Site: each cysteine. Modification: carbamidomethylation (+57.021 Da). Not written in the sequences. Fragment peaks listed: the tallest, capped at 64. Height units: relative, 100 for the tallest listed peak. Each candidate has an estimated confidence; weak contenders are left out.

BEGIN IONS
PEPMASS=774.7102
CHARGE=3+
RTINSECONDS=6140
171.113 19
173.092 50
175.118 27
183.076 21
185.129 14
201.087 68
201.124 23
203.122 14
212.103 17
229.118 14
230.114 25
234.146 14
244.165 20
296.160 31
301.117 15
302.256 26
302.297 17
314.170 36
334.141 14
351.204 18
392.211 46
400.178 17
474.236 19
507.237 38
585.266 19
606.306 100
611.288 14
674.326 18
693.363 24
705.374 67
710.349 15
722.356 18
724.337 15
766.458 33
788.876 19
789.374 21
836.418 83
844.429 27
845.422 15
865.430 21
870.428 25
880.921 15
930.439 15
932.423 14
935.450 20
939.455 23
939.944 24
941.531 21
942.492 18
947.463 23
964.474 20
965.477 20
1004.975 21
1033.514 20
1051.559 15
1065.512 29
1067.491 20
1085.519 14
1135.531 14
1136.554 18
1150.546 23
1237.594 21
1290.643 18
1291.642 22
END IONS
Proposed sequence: EALMTTVHAMTATQMVVDGTSK
Conf.: confident, 99%
Alternative assignments: n/a
Chemical formula: C96H164N26O34S3
Explained intensity: 60%
Backbone bonds with an ion: 14 of 21
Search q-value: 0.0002
Protein: Glyceraldehyde-3-phosphate dehydrogenase (GAP, D7FSU9)
Measured neutral mass: 2321.109 Da
Stretches of unproven order: E1-A2, T5-V7, H8-M10, G19-T20, S21-K22
Peak identities: y_2 = 234.146 | y_4 = 392.211 | y_5 = 507.237 | y_6 = 606.306 | y_7 = 705.374 | y_8 = 836.418 | y_9 = 964.474 | y_10 = 1065.512 | y_11 = 1136.554 | y_12 = 1237.594 | y_15++ = 788.876 | y_18++ = 939.455 | y_19++ = 1004.975 | b_2 = 201.087 | b_3 = 314.170 | b_10 = 1085.519 | y_9-NH3 = 947.463 | y_9-NH3++ = 474.236 | y_18-H2O++ = 930.439 | b_2-H2O = 183.076 | b_3-H2O = 296.160 | b_8-H2O = 865.430 | b_10-H2O = 1067.491 | a_2 = 173.092 | AL internal = 185.129 | TV internal = 201.124 | TQ-H2O internal = 212.103 | TQ internal = 230.114 | MTT internal = 334.141 | y_15++ isotope = 789.374 | y_9 isotope = 965.477

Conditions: Derived from Ectocarpus siliculosus. The sample: strain: Ec32; material: histones from isolated nuclei; extract: acid-extracted histones, SDS-PAGE gel band, protease digest. Protease for the digest: trypsin. Instrument and fragmentation method: Q Exactive HF-X, HCD.